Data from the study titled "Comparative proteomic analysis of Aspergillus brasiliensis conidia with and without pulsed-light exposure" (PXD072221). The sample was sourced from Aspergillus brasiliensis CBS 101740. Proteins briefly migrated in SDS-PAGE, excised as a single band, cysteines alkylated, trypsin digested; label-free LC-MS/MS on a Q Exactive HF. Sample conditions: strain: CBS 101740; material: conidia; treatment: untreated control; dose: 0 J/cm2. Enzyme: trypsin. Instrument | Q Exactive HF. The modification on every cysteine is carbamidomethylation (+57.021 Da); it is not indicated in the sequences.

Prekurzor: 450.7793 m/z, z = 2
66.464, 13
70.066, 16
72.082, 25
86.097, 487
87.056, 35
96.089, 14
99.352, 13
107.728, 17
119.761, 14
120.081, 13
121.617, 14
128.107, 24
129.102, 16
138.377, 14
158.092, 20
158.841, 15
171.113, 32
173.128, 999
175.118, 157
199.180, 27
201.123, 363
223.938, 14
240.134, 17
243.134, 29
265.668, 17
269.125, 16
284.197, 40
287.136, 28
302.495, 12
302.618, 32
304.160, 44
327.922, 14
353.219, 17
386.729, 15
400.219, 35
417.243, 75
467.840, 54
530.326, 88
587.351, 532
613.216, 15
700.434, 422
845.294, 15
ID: SLLGLLER (high, 99%)
Mods: none
Mass error: +0.0 ppm
Protein's organism: Aspergillus brasiliensis
Order not shown by the fragments: S1-L2
Explained peaks: Imm-L/I 86.097; y1-NH3 158.092; LG internal 171.113; a2 173.128; y1 175.118; b2 201.123; LE internal 243.134; y4 2+ 265.668; LLG internal 284.197; y2-NH3 287.136; y2 304.160; b4-H2O 353.219; y3-NH3 400.219; y3 417.243; y4 530.326; y5 587.351; y6 700.434